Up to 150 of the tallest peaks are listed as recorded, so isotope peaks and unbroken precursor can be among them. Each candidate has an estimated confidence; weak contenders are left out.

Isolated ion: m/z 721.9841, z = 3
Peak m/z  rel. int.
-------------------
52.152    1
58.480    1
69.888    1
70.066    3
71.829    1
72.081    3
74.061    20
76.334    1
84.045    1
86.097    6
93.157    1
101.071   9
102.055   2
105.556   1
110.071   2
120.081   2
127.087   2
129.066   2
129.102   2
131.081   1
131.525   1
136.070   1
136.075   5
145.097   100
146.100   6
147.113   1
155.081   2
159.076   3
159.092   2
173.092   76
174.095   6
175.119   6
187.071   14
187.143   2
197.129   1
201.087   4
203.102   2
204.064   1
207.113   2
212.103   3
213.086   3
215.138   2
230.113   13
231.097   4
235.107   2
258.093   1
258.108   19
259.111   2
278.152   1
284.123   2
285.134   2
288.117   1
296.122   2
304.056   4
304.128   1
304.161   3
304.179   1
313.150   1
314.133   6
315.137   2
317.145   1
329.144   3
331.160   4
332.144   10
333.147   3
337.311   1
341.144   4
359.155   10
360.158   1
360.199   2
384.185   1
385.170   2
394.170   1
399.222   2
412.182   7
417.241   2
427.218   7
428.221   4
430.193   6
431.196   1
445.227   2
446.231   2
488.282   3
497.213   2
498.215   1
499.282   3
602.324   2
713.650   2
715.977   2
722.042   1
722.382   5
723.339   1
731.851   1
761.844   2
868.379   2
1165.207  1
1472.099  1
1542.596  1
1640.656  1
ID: TAGEAPDFHSTDM[Oxidation]WNAIER 0.99
Modifications: oxidation on M13
Elemental formula: C92H134N26O33S
Mass error: -1.0 ppm
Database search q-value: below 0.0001
Residues whose order the peaks leave open: T1-A2, P6-D7, F8-W14
Ion assignments: 70.07 immonium P, 74.06 a1, 84.05 immonium E-H2O, 86.10 immonium L/I, 101.07 int. AG-CO, 102.06 immonium E, 110.07 immonium H, 120.08 immonium F, 129.07 int. AG, 145.10 a2, 146.10 a2 isotope, 155.08 b2-H2O, 159.08 int. GE-CO, 159.09 immonium W, 173.09 b2, 174.10 b2 isotope, 175.12 y1, 187.07 int. GE, 201.09 int. EA, 212.10 b3-H2O, 213.09 int. PD, 230.11 b3, 258.11 int. AGE, 259.11 int. AGE isotope, 284.12 int. APD, 285.13 int. FH, 304.16 y2, 329.14 int. AGEA, 331.16 a4, 341.14 b4-H2O, 359.16 b4, 360.16 b4 isotope, 412.18 b5-H2O, 417.24 y3, 430.19 b5, 431.20 b5 isotope, 488.28 y4, 497.21 int. PDFH, 498.22 int. PDFH isotope, 602.32 y5, 715.98 p-H2O 3+, 761.84 y12 2+

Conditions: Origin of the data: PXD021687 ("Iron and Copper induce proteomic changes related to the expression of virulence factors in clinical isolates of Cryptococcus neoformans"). Sample origin: Cryptococcus neoformans VNI. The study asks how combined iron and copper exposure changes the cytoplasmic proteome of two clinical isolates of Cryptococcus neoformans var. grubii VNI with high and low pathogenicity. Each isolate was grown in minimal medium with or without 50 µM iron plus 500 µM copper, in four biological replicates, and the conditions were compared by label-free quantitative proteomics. Cells were broken by bead beating in lysis buffer and the cytoplasmic extract was cleaned on a concentrator gel. Proteins were reduced, alkylated and digested in-gel with trypsin. Label-free nanoLC-MS/MS was run on an EASY-nLC1000 with a Q Exactive HF. Recorded for this sample: strain: clinical isolate 2807 (VNI); material: cytoplasmic protein extract of yeast cells; medium: minimal medium. The proteins had been digested by trypsin. Instrument used: Q Exactive HF.